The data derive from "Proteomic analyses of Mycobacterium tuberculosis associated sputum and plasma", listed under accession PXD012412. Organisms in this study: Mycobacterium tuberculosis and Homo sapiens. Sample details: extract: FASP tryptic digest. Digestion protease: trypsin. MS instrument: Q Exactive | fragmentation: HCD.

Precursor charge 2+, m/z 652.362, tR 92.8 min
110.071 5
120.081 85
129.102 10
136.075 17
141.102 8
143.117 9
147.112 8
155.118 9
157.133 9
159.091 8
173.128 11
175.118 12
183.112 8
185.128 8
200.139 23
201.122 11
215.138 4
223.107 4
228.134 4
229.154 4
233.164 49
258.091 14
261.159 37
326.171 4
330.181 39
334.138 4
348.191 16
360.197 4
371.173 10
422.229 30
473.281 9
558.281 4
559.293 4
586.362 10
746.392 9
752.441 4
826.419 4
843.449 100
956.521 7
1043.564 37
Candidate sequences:
1) FLSLPC[+57.0215]ILNAR [high]
Monoisotopic mass: 1302.7118 Da
Intensity explained: 81%
Backbone bonds with an ion: 8 of 10
Protein: L-lactate dehydrogenase B chain (LDHB, P07195)
Specificity: one end was not made by the enzyme
Residues the ladder does not order: F1-L2, N9-A10
Interpreted peaks:
m/z 175.118: y1
m/z 360.197: y3
m/z 473.281: y4
m/z 586.362: y5
m/z 746.392: y6
m/z 843.449: y7
m/z 422.229: y7²⁺
m/z 956.521: y8
m/z 1043.564: y9
m/z 261.159: b2
m/z 348.191: b3
m/z 826.419: y7-NH3
m/z 330.181: b3-H2O
m/z 233.164: a2
m/z 173.128: LS-CO internal
m/z 183.112: LS-H2O internal
m/z 200.139: LN-CO internal
m/z 201.122: LS internal
m/z 228.134: LN internal
m/z 258.091: PC[+57.0215] internal
m/z 371.173: LPC[+57.0215] internal
m/z 120.081: imm(F)